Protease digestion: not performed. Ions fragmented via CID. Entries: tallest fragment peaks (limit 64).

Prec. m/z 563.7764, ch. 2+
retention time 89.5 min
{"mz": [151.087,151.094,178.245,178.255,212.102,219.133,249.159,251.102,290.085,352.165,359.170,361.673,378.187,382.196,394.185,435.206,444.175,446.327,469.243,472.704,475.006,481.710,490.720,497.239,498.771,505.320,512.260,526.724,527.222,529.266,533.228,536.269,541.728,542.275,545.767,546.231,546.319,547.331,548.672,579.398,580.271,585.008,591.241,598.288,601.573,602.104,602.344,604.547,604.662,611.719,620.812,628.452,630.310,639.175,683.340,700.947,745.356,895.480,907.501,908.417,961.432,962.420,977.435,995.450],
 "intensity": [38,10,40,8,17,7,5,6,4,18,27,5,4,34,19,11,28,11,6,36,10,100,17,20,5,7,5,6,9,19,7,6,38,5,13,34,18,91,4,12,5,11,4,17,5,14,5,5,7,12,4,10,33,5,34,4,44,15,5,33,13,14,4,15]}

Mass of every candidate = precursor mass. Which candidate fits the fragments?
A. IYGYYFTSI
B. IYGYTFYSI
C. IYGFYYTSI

B, namely IYGYTFYSI.

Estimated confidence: 0.99
Fragment assignments:
219.133 y2
382.196 y3
529.266 y4
630.310 y5
497.239 b4
598.288 b5
745.356 b6
908.417 b7
995.450 b8
580.271 b5-H2O
977.435 b8-H2O
249.159 a2
469.243 a4
Likely also present: IYSTAFDYF [z=2] - y3 444.175, b5 536.269, y4 591.241, b6 683.340, b8 961.432